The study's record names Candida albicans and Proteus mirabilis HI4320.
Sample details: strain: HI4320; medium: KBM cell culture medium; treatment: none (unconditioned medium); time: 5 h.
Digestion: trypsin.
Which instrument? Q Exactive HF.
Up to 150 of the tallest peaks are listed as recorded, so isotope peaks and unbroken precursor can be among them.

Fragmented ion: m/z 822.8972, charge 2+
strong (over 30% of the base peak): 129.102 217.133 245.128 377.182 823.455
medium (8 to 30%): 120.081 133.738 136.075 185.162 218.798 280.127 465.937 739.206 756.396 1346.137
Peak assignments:
120.081 → imm. F
280.127 → y2
377.182 → y3
756.396 → b8
Potential peptides:
1. KGPLDGSTPEANTPFN - tentative, 60%
2. other - tentative, 40%
Measured neutral mass: 1643.780 Da